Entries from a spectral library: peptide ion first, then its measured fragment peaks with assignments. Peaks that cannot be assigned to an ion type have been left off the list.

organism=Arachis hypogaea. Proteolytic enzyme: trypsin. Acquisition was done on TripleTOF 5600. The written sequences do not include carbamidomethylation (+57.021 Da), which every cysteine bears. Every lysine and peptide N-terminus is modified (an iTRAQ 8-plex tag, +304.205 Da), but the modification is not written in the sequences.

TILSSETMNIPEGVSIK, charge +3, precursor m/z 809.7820
406.260 37 b1
451.314 100 y1
501.342 22 b2-H2O
632.423 61 b3
651.440 44 y3
719.451 34 b4
806.499 31 b5
807.523 21 y5
917.523 23 b6-H2O
935.534 31 b6
1018.567 36 b7-H2O
1033.609 35 y7
1036.601 63 b7
1149.609 23 b8-H2O
1281.676 44 b9
1394.727 20 b10
Conf.: 0.99

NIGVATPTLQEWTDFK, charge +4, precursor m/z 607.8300
159.092 18 imm. W
305.214 21 tag ion
391.261 7 a1
419.249 29 b1
451.319 100 y1
532.347 9 b2
589.357 48 b3
598.385 8 y2
688.434 10 b4
713.416 8 y3
759.456 11 b5
814.473 8 y4
842.494 6 b6-H2O
860.521 7 b6
1000.531 6 y5
Conf.: 0.99